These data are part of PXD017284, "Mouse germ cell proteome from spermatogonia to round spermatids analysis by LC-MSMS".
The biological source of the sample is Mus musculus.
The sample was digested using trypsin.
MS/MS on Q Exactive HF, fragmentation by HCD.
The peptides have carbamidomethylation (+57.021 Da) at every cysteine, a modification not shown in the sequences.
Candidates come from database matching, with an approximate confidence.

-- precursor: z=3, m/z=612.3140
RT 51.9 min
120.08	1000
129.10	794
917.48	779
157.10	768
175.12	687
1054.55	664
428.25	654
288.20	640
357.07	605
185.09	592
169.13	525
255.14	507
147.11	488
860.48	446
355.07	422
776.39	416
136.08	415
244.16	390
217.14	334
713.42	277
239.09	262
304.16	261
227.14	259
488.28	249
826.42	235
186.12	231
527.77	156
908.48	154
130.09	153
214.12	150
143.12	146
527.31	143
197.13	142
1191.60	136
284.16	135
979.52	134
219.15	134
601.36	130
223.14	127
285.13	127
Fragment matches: 175.12 (y1), 288.20 (y2), 488.28 (y4), 601.36 (y5), 917.48 (y8), 1054.55 (y9), 527.77 (y9^2), 1191.60 (y10), 776.39 (y13^2), 185.09 (b2), 284.16 (b3), 157.10 (a2), 169.13 (int(PV-28)), 186.12 (int(VN-28)), 197.13 (int(PV)), 214.12 (int(VN)), 285.13 (int(FH)), 120.08 (F immonium)
Ranked matches: {"SPVNVFHHGCVIAEIR": "almost certain, 99%"}
Mods: only the fixed ones; Elemental formula: C81H127N25O22S; Precursor mass error: -5.8 ppm; Share of listed intensity explained: 51%; Bond coverage: 9 of 15; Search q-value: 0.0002; Precursor neutral mass: 1833.920 Da